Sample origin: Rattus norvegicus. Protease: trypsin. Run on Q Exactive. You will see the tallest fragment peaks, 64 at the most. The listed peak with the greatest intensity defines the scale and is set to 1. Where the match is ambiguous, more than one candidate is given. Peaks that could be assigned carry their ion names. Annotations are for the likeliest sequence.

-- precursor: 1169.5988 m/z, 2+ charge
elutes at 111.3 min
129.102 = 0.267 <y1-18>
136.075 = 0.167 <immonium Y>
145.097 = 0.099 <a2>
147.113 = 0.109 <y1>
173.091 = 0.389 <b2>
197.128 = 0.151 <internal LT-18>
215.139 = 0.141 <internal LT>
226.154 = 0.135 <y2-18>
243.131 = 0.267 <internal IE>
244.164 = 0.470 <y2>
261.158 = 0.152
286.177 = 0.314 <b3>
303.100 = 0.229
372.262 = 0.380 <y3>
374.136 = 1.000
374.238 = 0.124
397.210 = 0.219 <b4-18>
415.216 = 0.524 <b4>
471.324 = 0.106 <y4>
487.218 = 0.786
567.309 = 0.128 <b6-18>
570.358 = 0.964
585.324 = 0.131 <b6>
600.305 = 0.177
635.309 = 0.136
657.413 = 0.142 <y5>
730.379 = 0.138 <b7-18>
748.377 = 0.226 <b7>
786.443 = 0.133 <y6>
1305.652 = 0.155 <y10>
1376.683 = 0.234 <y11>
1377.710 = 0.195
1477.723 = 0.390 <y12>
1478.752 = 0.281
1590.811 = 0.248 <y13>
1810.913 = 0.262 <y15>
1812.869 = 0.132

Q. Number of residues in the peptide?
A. The peptide is 20 residues long.

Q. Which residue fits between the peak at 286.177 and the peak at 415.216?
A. The match is glutamate (E): gap 129.039, residue mass 129.043.

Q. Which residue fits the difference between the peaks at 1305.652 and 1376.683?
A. Observed difference: 71.031. Matching residue: alanine (A). Residue mass: 71.037.

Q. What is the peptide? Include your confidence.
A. TAIELGYLTAEQFDEWVKPK (99%)